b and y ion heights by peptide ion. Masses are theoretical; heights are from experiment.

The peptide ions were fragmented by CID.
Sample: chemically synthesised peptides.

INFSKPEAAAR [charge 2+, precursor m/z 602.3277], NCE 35
* 175.119 (1) y1
* 228.134 (13) b2
* 246.156 (2) y2
* 259.140 (1) y5^2
* 295.668 (1) b5^2
* 307.666 (1) y6^2
* 317.193 (1) y3
* 344.195 (1) b6^2
* 371.714 (3) y7^2
* 375.203 (9) b3
* 388.230 (11) y4
* 408.716 (1) b7^2
* 415.230 (2) y8^2
* 444.235 (5) b8^2
* 462.235 (6) b4
* 479.753 (2) b9^2
* 488.764 (33) y9^2
* 515.272 (1) b10^2
* 517.273 (3) y5
* 545.786 (26) y10^2
* 590.330 (3) b5
* 614.326 (100) y6
* 687.382 (1) b6
* 742.421 (18) y7
* 816.425 (3) b7
* 829.453 (26) y8
* 887.462 (1) b8
* 958.499 (2) b9
* 976.521 (13) y9
* 1029.536 (2) b10
* 1090.564 (1) y10

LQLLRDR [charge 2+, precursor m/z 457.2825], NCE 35
* 175.119 (44) y1
* 242.150 (20) b2
* 280.169 (2) y4^2
* 290.146 (6) y2
* 336.711 (12) y5^2
* 355.234 (8) b3
* 370.227 (1) b6^2
* 400.741 (19) y6^2
* 446.247 (2) y3
* 468.318 (1) b4
* 559.331 (3) y4
* 624.419 (7) b5
* 672.415 (8) y5
* 739.446 (100) b6
* 800.474 (1) y6

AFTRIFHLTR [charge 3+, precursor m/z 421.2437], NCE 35
* 175.119 (2) y1
* 219.113 (4) b2
* 238.634 (1) b4^2
* 263.658 (11) y4^2
* 276.167 (10) y2
* 295.176 (1) b5^2
* 320.160 (1) b3
* 337.193 (2) y5^2
* 368.711 (1) b6^2
* 389.251 (30) y3
* 437.240 (20) b7^2
* 471.785 (3) y7^2
* 476.262 (2) b4
* 493.782 (3) b8^2
* 522.309 (100) y8^2
* 526.310 (13) y4
* 544.306 (1) b9^2
* 589.346 (5) b5
* 595.843 (23) y9^2
* 673.378 (2) y5
* 736.414 (8) b6
* 786.462 (1) y6
* 873.473 (1) b7

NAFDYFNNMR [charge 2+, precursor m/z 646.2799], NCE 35
* 186.087 (4) b2
* 306.159 (10) y2
* 333.156 (35) b3
* 341.160 (1) y5^2
* 420.202 (13) y3
* 422.692 (2) y6^2
* 448.183 (18) b4
* 480.206 (1) y7^2
* 534.245 (39) y4
* 553.740 (55) y8^2
* 611.246 (23) b5
* 681.314 (71) y5
* 758.314 (14) b6
* 844.377 (55) y6
* 872.357 (4) b7
* 959.404 (100) y7
* 986.400 (5) b8
* 1106.472 (75) y8
* 1117.441 (4) b9
* 1177.510 (1) y9

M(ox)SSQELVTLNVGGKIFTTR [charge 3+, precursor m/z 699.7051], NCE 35
* 235.075 (8) b2
* 276.167 (1) y2
* 319.187 (1) y5^2
* 322.107 (3) b3
* 377.214 (2) y3
* 383.235 (3) y6^2
* 440.256 (9) y8^2
* 450.165 (3) b4
* 489.790 (5) y9^2
* 524.283 (11) y4
* 546.812 (14) y10^2
* 579.208 (9) b5
* 603.354 (21) y11^2
* 637.367 (13) y5
* 653.878 (89) y12^2
* 692.292 (12) b6
* 703.412 (11) y13^2
* 730.874 (5) b14^2
* 759.954 (65) y14^2
* 765.462 (5) y6
* 787.416 (3) b15^2
* 791.360 (8) b7
* 822.483 (9) y7
* 824.475 (73) y15^2
* 860.951 (3) b16^2
* 879.505 (23) y8
* 892.408 (3) b8
* 911.474 (100) b17^2
* 932.020 (97) y17^2
* 961.998 (3) b18^2
* 975.536 (33) y18^2
* 978.573 (4) y9
* 1005.492 (2) b9
* 1092.616 (2) y10
* 1119.535 (1) b10
* 1205.700 (1) y11
* 1218.604 (1) b11
* 1275.625 (1) b12
* 1306.748 (1) y12
* 1460.741 (1) b14

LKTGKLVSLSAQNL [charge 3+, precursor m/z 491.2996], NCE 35
* 242.186 (1) b2
* 246.145 (5) y2
* 264.679 (1) b5^2
* 321.221 (1) b6^2
* 343.234 (1) b3
* 370.755 (3) b7^2
* 374.203 (1) y3
* 400.255 (1) b4
* 414.271 (1) b8^2
* 445.241 (1) y4
* 470.813 (6) b9^2
* 514.329 (3) b10^2
* 528.350 (1) b5
* 532.273 (1) y5
* 549.848 (7) b11^2
* 565.332 (1) y11^2
* 613.877 (44) b12^2
* 615.856 (2) y12^2
* 641.434 (1) b6
* 645.357 (1) y6
* 670.898 (100) b13^2
* 679.904 (1) y13^2
* 732.389 (1) y7
* 740.503 (1) b7
* 827.535 (1) b8
* 831.457 (1) y8
* 940.619 (1) b9
* 944.541 (1) y9
* 1027.651 (1) b10
* 1098.688 (1) b11

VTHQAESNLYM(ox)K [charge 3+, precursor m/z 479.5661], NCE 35
* 147.113 (2) y1
* 147.578 (2) y2^2
* 169.595 (1) b3^2
* 201.123 (3) b2
* 229.109 (1) y3^2
* 233.624 (1) b4^2
* 269.143 (3) b5^2
* 285.651 (7) y4^2
* 294.148 (8) y2
* 338.182 (3) b3
* 342.673 (7) y5^2
* 377.180 (10) b7^2
* 386.189 (23) y6^2
* 434.201 (17) b8^2
* 450.710 (2) y7^2
* 457.212 (100) y3
* 466.241 (5) b4
* 486.229 (1) y8^2
* 490.743 (27) b9^2
* 537.278 (7) b5
* 550.258 (7) y9^2
* 570.296 (36) y4
* 572.275 (6) b10^2
* 618.788 (7) y10^2
* 645.793 (11) b11^2
* 666.321 (24) b6
* 669.311 (14) y11^2
* 684.339 (16) y5
* 753.353 (9) b7
* 771.371 (23) y6
* 867.396 (11) b8
* 900.413 (2) y7
* 971.450 (1) y8
* 980.480 (1) b9
* 1099.509 (1) y9
* 1143.543 (1) b10

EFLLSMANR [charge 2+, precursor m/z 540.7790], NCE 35
* 175.119 (2) y1
* 246.123 (1) y4^2
* 277.118 (8) b2
* 289.162 (10) y2
* 346.181 (2) y6^2
* 360.199 (25) y3
* 390.202 (11) b3
* 402.723 (5) y7^2
* 476.258 (2) y8^2
* 491.239 (29) y4
* 503.286 (11) b4
* 578.271 (100) y5
* 590.318 (4) b5
* 691.356 (30) y6
* 721.359 (3) b6
* 792.396 (2) b7
* 804.440 (15) y7
* 906.439 (1) b8
* 951.508 (1) y8

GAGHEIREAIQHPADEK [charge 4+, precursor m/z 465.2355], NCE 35
* 147.113 (1) y1
* 186.087 (1) b3
* 196.095 (1) y3^2
* 241.130 (1) b7^3
* 276.155 (12) y2
* 280.140 (6) y5^2
* 284.144 (4) b8^3
* 307.823 (1) b9^3
* 313.163 (1) y8^3
* 323.146 (1) b4
* 336.842 (1) y9^3
* 348.669 (1) y6^2
* 361.191 (1) b7^2
* 379.856 (1) y10^3
* 388.204 (1) b11^3
* 391.182 (1) y3
* 425.712 (1) b8^2
* 452.189 (5) b5
* 461.230 (1) b9^2
* 466.241 (1) b13^3
* 469.241 (1) y8^2
* 469.584 (1) y12^3
* 489.920 (1) b14^3
* 504.759 (1) y9^2
* 512.599 (1) y13^3
* 517.773 (1) b10^2
* 528.262 (100) b15^3
* 558.285 (2) y14^3
* 559.272 (6) y5
* 565.273 (1) b6
* 569.280 (1) y10^2
* 571.276 (7) b16^3
* 577.292 (10) y15^3
* 581.802 (12) b11^2
* 647.331 (1) y11^2
* 650.331 (5) b12^2
* 696.331 (1) y6
* 721.374 (1) b7
* 734.376 (1) b14^2
* 768.394 (1) y13^2
* 791.890 (1) b15^2
* 824.390 (1) y7
* 836.924 (1) y14^2
* 850.417 (1) b8
* 856.411 (1) b16^2
* 865.434 (1) y15^2
* 921.454 (1) b9
* 937.474 (1) y8
* 1008.511 (1) y9
* 1034.538 (1) b10
* 1137.553 (1) y10
* 1162.596 (1) b11

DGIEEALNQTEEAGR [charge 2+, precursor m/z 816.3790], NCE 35
* 232.140 (3) y2
* 286.140 (3) b3
* 303.178 (11) y3
* 415.182 (6) b4
* 432.220 (20) y4
* 452.710 (1) y8^2
* 509.252 (1) y9^2
* 544.225 (8) b5
* 561.263 (21) y5
* 609.291 (1) y11^2
* 615.262 (20) b6
* 662.310 (40) y6
* 673.813 (6) y12^2
* 728.346 (34) b7
* 730.355 (4) y13^2
* 758.866 (7) y14^2
* 790.369 (24) y7
* 842.389 (6) b8
* 904.412 (100) y8
* 970.448 (14) b9
* 1017.496 (46) y9
* 1071.495 (11) b10
* 1088.533 (37) y10
* 1200.538 (11) b11
* 1217.576 (18) y11
* 1329.580 (9) b12
* 1346.618 (5) y12
* 1400.618 (12) b13
* 1457.639 (4) b14
* 1459.702 (1) y13

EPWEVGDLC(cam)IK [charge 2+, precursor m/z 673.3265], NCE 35
* 227.103 (1) b2
* 260.197 (2) y2
* 353.184 (1) y6^2
* 413.182 (1) b3
* 420.228 (5) y3
* 467.239 (1) y8^2
* 533.312 (9) y4
* 542.225 (5) b4
* 560.279 (19) y9^2
* 608.805 (3) y10^2
* 641.293 (3) b5
* 648.339 (8) y5
* 698.314 (1) b6
* 705.360 (100) y6
* 804.428 (36) y7
* 813.341 (2) b7
* 926.425 (1) b8
* 933.471 (8) y8
* 1086.456 (1) b9
* 1119.550 (2) y9
* 1199.540 (1) b10
* 1216.603 (1) y10

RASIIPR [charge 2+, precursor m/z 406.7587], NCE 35
* 175.119 (20) y1
* 228.146 (3) b2
* 271.176 (1) b5^2
* 272.172 (16) y2
* 293.190 (1) y5^2
* 315.178 (2) b3
* 319.703 (1) b6^2
* 328.708 (1) y6^2
* 385.256 (8) y3
* 428.262 (11) b4
* 498.340 (7) y4
* 541.346 (100) b5
* 585.372 (28) y5
* 638.398 (14) b6
* 656.409 (53) y6

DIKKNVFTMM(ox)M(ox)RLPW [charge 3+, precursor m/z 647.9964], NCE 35
* 205.097 (4) y1
* 229.118 (1) b2
* 243.158 (1) b4^2
* 286.171 (1) y4^2
* 300.179 (1) b5^2
* 302.150 (29) y2
* 357.213 (1) b3
* 415.234 (2) y3
* 423.248 (2) b7^2
* 433.207 (2) y6^2
* 473.771 (1) b8^2
* 485.308 (2) b4
* 498.727 (3) y7^2
* 539.292 (4) b9^2
* 549.251 (4) y8^2
* 571.335 (5) y4
* 599.351 (4) b5
* 612.809 (6) b10^2
* 622.785 (5) y9^2
* 672.319 (1) y10^2
* 686.327 (2) b11^2
* 698.420 (3) b6
* 718.370 (7) y5
* 729.341 (2) y11^2
* 764.378 (8) b12^2
* 793.388 (7) y12^2
* 820.920 (100) b13^2
* 845.488 (4) b7
* 857.435 (11) y13^2
* 865.406 (9) y6
* 869.446 (10) b14^2
* 946.536 (2) b8
* 996.446 (4) y7
* 1077.576 (1) b9
* 1097.494 (3) y8
* 1224.612 (1) b10
* 1244.562 (1) y9

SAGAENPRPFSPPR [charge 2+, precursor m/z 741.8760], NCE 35
* 216.098 (1) b3
* 272.172 (4) y2
* 287.135 (3) b4
* 369.224 (19) y3
* 392.191 (1) b8^2
* 416.178 (4) b5
* 428.743 (2) y7^2
* 456.257 (14) y4
* 477.269 (30) y8^2
* 514.251 (12) b10^2
* 530.221 (11) b6
* 534.291 (69) y9^2
* 598.812 (11) y10^2
* 603.325 (9) y5
* 606.294 (4) b12^2
* 627.273 (17) b7
* 634.331 (100) y11^2
* 662.841 (20) y12^2
* 698.360 (31) y13^2
* 700.378 (86) y6
* 783.374 (27) b8
* 856.479 (2) y7
* 880.427 (3) b9
* 953.532 (10) y8
* 1027.496 (8) b10
* 1067.574 (4) y9
* 1114.528 (35) b11
* 1211.580 (1) b12
* 1267.654 (2) y11
* 1308.633 (10) b13
* 1395.713 (1) y13